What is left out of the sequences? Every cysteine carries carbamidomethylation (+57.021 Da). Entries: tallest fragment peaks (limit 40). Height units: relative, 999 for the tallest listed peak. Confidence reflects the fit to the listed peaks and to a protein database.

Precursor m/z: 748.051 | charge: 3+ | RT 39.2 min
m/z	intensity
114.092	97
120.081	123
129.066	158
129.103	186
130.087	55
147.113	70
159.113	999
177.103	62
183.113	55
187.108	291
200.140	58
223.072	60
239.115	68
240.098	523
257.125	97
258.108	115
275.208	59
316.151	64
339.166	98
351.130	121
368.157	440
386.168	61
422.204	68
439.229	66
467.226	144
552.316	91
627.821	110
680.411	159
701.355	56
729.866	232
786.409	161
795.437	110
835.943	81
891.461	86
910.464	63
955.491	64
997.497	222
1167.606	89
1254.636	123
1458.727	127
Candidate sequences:
- SVEQQVIGFSGLSDDKNYKK | 99%
Modifications: none
Calculated mass: 2241.1277 Da
Bond coverage: 15 of 19
Protein: BAG family molecular chaperone regulator 5 (BAG5, Q9UL15)
Location: 22-41
Neutral mass: 2241.131 Da
What each peak is:
120.08  immonium F
129.10  y(1)-H2O+
130.09  y(1)-NH3+
147.11  y(1)+
159.11  a(2)+
187.11  b(2)+
240.10  internal-EQ-H2O
257.13  internal-QQ
258.11  internal-EQ
275.21  y(2)+
316.15  b(3)+
368.16  internal-EQQ-H2O
386.17  internal-EQQ
552.32  y(4)+
627.82  y(11)++
680.41  y(5)+
701.36  y(12)++
729.87  y(13)++
786.41  y(14)++
795.44  y(6)+
835.94  y(15)++
891.46  y(16)-NH3++
910.46  y(7)+
955.49  y(17)-NH3++
997.50  y(8)+
1167.61  y(10)+
1254.64  y(11)+
1458.73  y(13)+

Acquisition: Organism(s): Homo sapiens. The sample was digested using trypsin. The experiment used HCD for fragmentation.